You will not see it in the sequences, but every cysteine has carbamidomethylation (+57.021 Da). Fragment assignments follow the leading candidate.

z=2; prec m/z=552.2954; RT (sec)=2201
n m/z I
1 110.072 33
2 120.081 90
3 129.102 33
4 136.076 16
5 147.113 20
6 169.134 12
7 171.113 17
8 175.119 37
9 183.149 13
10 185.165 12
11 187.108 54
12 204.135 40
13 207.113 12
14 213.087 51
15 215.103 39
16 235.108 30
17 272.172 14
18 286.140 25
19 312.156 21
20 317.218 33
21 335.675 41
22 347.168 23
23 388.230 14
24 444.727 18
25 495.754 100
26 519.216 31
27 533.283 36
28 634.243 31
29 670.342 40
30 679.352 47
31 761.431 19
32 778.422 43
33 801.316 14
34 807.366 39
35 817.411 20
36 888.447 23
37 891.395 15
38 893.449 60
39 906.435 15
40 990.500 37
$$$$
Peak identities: imm(Y) at 136.076; y1 at 175.119; a2 at 183.149; int. PDV at 312.156; y3 at 388.230; y8++ at 495.754; y4-H2O at 533.283; y5 at 679.352; y6 at 778.422; y7 at 893.449; y8 at 990.500
Call: IPDVQYVNR [99%]
PTMs: none
Elemental formula: C49H78N14O15
Precursor error: -0.8 ppm
Explained intensity: 33%
Backbone bonds with an ion: 6 of 8
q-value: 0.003
Observed mass: 1102.576 Da
Order not shown by the fragments: Q5-Y6, V7-N8

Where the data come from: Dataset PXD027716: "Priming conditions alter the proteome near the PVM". The sample originates from Mus musculus. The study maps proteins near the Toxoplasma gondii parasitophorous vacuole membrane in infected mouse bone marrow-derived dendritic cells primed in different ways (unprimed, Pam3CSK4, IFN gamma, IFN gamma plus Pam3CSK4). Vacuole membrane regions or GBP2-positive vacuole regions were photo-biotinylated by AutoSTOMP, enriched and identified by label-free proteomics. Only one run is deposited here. Experimental condition: strain: T. gondii ME49 expressing GFP and luciferase; material: bone marrow-derived dendritic cells; treatment: Toxoplasma gondii infection; time: 2 h post-infection. The digest was prepared with trypsin. Fragmentation by HCD; spectra measured on Q Exactive HF.